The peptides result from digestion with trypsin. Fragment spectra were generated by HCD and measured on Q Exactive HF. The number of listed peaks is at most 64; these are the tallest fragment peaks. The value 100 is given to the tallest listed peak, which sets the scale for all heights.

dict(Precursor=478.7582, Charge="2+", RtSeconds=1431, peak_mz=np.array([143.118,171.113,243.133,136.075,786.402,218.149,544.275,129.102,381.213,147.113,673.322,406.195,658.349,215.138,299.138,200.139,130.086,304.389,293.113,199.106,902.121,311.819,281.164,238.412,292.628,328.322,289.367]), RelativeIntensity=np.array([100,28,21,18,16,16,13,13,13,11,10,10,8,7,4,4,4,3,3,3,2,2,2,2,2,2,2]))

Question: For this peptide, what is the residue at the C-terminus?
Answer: Residue: lysine (K).

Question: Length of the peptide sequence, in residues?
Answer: It has 8 residues.

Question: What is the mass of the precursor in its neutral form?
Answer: Using (m/z − 1.00728) × 2, the mass is 955.502 Da.

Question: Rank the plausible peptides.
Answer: AVLEYYAK
Confidence: high, 99%

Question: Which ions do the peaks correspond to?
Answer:
143.12 a2+
171.11 b2+
243.13 int(LE)
136.08 Y immonium
786.40 y6+
218.15 y2+
544.28 y4+
129.10 y1-H2O+
381.21 y3+
147.11 y1+
673.32 y5+
406.20 int(LEY)
215.14 int(LE-CO)
200.14 y2-H2O+
130.09 y1-NH3+
293.11 int(EY)